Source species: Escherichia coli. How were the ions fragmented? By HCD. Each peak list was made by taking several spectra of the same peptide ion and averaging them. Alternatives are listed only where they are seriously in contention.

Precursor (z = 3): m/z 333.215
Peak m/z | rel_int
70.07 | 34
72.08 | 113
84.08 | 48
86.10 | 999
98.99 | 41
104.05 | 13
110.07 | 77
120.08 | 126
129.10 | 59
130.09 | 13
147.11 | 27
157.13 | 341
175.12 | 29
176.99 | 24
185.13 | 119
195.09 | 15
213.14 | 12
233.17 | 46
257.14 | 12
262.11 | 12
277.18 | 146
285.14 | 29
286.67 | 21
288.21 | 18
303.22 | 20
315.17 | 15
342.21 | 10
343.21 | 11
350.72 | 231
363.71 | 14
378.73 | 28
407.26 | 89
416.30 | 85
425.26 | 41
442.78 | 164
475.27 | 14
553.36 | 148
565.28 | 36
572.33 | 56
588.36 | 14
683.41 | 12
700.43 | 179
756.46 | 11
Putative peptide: LAIFHLRK (prob. 99%)
Formula: C48H80N14O9; Bond coverage: 7 of 7; Source protein: Ribonucleoside-diphosphate reductase 1 subunit alpha (nrdA, P00452); Species: Escherichia coli
Peaks accounted for: imm(K-NH3) at 84.08; imm(L/I) at 86.10; imm(H) at 110.07; imm(F) at 120.08; y1-H2O at 129.10; y1-NH3 at 130.09; y1 at 147.11; a2 at 157.13; b2 at 185.13; int FH-CO at 257.14; y4(2+) at 277.18; int FH at 285.14; y2 at 303.22; y5-NH3(2+) at 342.21; y5(2+) at 350.72; y6(2+) at 407.26; y3 at 416.30; y7(2+) at 442.78; y4 at 553.36; y5-NH3 at 683.41; y5 at 700.43